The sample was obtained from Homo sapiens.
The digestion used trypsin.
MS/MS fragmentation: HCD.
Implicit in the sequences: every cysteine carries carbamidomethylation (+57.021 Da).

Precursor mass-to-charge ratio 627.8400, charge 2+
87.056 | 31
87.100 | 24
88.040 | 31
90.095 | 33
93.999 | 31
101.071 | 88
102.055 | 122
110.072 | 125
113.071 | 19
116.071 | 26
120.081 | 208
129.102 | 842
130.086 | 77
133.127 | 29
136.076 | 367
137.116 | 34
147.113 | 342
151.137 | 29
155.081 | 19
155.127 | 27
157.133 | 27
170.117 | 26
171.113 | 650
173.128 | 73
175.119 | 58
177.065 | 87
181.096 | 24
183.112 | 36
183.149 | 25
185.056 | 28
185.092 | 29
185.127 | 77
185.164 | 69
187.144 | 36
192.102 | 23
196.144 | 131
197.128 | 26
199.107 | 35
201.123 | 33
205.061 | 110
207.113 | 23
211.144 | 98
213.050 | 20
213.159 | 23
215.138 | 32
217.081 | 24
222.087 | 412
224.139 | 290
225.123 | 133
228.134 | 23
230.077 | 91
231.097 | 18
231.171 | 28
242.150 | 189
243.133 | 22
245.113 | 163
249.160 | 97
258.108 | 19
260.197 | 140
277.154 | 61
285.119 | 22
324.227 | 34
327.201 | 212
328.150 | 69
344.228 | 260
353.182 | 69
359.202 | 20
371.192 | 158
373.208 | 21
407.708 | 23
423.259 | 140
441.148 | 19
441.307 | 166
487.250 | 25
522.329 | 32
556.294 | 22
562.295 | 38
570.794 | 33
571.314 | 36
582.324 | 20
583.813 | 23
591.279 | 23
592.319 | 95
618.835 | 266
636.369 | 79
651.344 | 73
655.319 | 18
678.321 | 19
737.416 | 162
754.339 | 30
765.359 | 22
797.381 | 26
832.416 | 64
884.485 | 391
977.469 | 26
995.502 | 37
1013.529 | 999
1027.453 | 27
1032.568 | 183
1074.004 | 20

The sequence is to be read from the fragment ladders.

The precursor, m/z 627.8400 with charge state 2+, has neutral mass 1253.665 Da.

Take water plus a proton (19.018) as the start and read the y series from the C-terminus:
y1 147.113: +128.095 = K
y2 260.197: +113.084 = L/I
y3 423.259: +163.062 = Y
y4 522.329: +99.070 = V
y5 636.369: +114.040 = N
y6 737.416: +101.047 = T
y7 884.485: +147.069 = F
y8 1013.529: +129.044 = E
End of the y ladder to MH+: 241.14 = a gap that could be L/I + Q

Reading the b ions from the N-terminus, with a proton (1.007) as the start:
b2 242.150: +241.143 = a gap that could be L/I + Q
b3 371.192: +129.042 = E
b? 832.416: +461.224 = unidentified residues
Taking water and the last b ion from MH+ leaves 404.25 = unidentified residues

The steps fix [gap 241.143]EFTNVYLK, where a mass stands for residues that they leave open. L stands for leucine or isoleucine, which have the same mass.

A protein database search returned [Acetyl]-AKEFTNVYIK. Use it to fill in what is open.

Gap 241.143 -> [Acetyl]-AK (241.143)
The whole peptide comes to 1253.666 Da, against 1253.665 measured.

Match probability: 99%
Peak labels: 87.06 imm. N, 102.06 imm. E, 120.08 imm. F, 129.10 y1-H2O, 130.09 y1-NH3, 136.08 imm. Y, 147.11 y1, 224.14 b2-H2O, 225.12 b2-NH3, 242.15 b2, 249.16 internal YI-CO, 260.20 y2, 277.15 internal YI, 353.18 b3-H2O, 371.19 b3, 407.71 b7-H2O++, 423.26 y3, 522.33 y4, 571.31 y9++, 618.84 precursor-H2O++, 636.37 y5, 737.42 y6, 832.42 b7, 884.49 y7, 977.47 b8-H2O, 1013.53 y8